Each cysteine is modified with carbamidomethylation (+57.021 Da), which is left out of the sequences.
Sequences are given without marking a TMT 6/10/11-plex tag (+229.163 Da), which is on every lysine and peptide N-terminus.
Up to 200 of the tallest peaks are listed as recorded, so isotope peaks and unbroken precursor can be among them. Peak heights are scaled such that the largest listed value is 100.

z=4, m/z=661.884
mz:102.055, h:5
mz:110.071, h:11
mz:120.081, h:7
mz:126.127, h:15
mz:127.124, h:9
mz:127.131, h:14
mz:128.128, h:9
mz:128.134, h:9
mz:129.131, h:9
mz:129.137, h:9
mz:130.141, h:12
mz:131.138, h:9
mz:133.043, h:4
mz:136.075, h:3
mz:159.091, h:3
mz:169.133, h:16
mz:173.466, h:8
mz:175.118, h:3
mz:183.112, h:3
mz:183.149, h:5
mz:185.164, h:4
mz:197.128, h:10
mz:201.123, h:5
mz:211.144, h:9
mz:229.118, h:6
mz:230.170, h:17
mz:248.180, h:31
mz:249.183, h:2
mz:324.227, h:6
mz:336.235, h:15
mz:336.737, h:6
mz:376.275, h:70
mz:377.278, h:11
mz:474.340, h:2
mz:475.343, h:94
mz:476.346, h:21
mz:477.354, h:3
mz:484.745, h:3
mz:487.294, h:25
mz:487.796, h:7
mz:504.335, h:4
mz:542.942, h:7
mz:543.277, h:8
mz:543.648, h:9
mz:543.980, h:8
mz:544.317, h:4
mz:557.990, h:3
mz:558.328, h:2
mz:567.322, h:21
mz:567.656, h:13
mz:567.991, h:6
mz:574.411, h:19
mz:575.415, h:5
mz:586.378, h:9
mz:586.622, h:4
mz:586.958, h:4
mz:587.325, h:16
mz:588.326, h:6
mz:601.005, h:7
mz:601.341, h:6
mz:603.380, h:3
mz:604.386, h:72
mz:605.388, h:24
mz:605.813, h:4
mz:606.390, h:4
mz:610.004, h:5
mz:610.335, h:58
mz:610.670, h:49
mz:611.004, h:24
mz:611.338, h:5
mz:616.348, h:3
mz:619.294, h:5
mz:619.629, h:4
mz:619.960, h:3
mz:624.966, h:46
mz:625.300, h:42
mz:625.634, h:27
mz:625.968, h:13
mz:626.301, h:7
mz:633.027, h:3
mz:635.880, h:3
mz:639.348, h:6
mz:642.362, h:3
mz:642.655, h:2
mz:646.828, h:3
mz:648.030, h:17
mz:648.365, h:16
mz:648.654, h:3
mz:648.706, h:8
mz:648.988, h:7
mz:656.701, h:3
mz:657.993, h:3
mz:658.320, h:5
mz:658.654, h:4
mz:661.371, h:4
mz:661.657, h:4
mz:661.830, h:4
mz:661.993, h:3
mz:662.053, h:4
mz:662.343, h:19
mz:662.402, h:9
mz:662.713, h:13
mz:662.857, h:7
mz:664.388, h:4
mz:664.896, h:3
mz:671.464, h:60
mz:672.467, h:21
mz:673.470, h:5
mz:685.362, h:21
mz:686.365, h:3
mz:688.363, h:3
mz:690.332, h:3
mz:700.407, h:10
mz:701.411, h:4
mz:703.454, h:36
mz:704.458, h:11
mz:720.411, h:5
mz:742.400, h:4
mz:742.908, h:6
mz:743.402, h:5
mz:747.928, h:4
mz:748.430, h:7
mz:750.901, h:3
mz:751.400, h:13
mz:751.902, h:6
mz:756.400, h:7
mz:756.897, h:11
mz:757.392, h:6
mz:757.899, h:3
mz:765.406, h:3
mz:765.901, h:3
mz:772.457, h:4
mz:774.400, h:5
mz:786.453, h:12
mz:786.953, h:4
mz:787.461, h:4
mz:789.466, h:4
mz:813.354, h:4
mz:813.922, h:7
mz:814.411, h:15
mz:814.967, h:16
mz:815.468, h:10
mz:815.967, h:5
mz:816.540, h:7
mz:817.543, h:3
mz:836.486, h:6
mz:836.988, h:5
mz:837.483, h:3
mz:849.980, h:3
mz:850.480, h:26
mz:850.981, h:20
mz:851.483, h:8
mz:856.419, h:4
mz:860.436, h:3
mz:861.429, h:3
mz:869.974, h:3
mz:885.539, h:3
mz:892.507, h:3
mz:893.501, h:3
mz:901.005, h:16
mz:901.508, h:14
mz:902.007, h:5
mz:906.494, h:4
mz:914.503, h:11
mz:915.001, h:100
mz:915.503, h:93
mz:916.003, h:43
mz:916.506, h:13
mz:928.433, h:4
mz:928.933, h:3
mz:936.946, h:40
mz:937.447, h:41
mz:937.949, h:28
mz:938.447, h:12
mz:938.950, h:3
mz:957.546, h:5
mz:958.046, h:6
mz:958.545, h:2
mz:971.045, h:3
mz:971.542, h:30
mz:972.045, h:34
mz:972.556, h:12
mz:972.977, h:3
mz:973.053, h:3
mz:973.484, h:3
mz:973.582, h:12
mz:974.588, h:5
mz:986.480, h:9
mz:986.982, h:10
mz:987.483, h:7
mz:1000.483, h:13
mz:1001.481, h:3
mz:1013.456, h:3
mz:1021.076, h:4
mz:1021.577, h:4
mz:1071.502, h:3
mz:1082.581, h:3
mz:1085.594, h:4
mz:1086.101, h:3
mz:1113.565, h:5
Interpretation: DRKDPTVGPFGAELVEVK
Confidence in the match: 0.99
Competing matches: none
PTMs: only the fixed ones | Molecular formula: C111[13C]12H201N26[15N]3O34 | Intensity explained: 54% | Bonds covered: 11 of 17 | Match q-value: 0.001 | Neutral mass: 2643.507 Da | Order not shown by the fragments: D1-D4, P5-V7, P9-F10
Annotated peaks: [(102.055, "imm. E"), (120.081, "imm. F"), (126.127, "reporter ion"), (127.124, "reporter ion"), (127.131, "reporter ion"), (128.128, "reporter ion"), (128.134, "reporter ion"), (129.131, "reporter ion"), (129.137, "reporter ion"), (130.141, "reporter ion"), (131.138, "reporter ion"), (183.112, "int(TV-H2O)"), (201.123, "int(TV)"), (229.118, "int(VE)"), (230.170, "intact tag"), (376.275, "y1"), (377.278, "y1 13C"), (475.343, "y2"), (476.346, "y2 13C"), (477.354, "y2 13C2"), (487.294, "b4++"), (487.796, "b4++ 13C"), (543.648, "b11+++"), (543.980, "b11+++ 13C"), (544.317, "b11+++ 13C2"), (567.322, "b12+++"), (567.656, "b12+++ 13C"), (567.991, "b12+++ 13C2"), (586.378, "y3-H2O"), (604.386, "y3"), (605.388, "y3 13C"), (606.390, "y3 13C2"), (610.335, "b13+++"), (610.670, "b13+++ 13C"), (611.004, "b13+++ 13C2"), (611.338, "b13+++ 13C3"), (635.880, "b7++"), (648.030, "b14+++"), (648.365, "b14+++ 13C"), (648.706, "b14+++ 13C2"), (664.388, "b8++"), (703.454, "y4"), (704.458, "y4 13C"), (786.453, "b10++"), (786.953, "b10++ 13C"), (787.461, "b10++ 13C2"), (814.967, "b11++"), (815.468, "b11++ 13C"), (815.967, "b11++ 13C2"), (816.540, "y5"), (817.543, "y5 13C"), (836.486, "y14++"), (836.988, "y14++ 13C"), (837.483, "y14++ 13C2"), (850.480, "b12++"), (850.981, "b12++ 13C"), (851.483, "b12++ 13C2"), (906.494, "b13-NH3++"), (915.001, "b13++"), (915.503, "b13++ 13C"), (916.003, "b13++ 13C2"), (916.506, "b13++ 13C3"), (971.542, "b14++"), (972.045, "b14++ 13C"), (973.582, "b4"), (974.588, "b4 13C"), (1021.076, "b15++"), (1021.577, "b15++ 13C"), (1085.594, "b16++"), (1086.101, "b16++ 13C")]

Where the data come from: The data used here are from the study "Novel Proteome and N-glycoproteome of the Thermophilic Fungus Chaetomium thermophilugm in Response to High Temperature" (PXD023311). The sample derives from Thermochaetoides thermophila. For digestion, trypsin was used. Spectra were acquired by HCD fragmentation; the instrument was Q Exactive Plus.